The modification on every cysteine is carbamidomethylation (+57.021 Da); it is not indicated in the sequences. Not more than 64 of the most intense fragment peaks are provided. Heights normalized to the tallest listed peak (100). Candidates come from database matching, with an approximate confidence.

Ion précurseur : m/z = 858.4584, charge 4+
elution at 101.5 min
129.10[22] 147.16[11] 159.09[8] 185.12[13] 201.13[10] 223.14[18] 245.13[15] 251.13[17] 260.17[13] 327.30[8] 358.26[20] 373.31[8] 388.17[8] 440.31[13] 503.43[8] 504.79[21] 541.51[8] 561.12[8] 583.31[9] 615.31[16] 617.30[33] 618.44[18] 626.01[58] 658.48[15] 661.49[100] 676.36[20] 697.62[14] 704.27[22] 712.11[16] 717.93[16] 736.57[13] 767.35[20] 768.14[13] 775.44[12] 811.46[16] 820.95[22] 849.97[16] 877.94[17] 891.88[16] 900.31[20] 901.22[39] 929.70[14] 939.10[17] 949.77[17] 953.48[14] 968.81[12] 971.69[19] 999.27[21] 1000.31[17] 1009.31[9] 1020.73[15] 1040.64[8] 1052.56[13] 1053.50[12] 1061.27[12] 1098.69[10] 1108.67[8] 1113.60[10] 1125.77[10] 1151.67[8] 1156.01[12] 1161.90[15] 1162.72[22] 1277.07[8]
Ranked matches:
* HIEDRLDEIEALVVTHAHEDHIGAIPFLLK, almost certain, 99%
Modifications: none; Molecular formula: C155H244N42O46; Theoretical neutral mass: 3429.8045 Da; Intensity explained: 55%; Backbone bonds with an ion: 17 of 29; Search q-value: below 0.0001; Taxon: Mycolicibacterium smegmatis; Order not shown by the fragments: E3-D7, T15-D20, I22-A24, P26-F27
Peak identities:
ion	m/z
y1-H2O+	129.10
y1+	147.16
a2+	223.14
b2+	251.13
y2+	260.17
y3+	373.31
b7++	440.31
b8++	504.79
y5+	617.30
y5+ 13C	618.44
b10++	626.01
b11++	661.49
y19+++	704.27
b12++	717.93
b13++	767.35
b21+++	820.95
y16++	900.31
b24+++	901.22
b25+++	939.10
y17++	949.77
y9+ or b17++	971.69
y18++	999.27
y29+++	1098.69
y10+	1108.67
y21++	1156.01
y23++	1277.07

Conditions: Organism of origin: Mycolicibacterium smegmatis. Sample details: material: whole cells; medium: Middlebrook 7H9; time: mid-exponential phase (OD600 0.8); genotype: nagA deletion mutant. Digest: trypsin. The instrument in this experiment was Orbitrap Fusion. The fragment scans are low resolution (about ±0.5 m/z).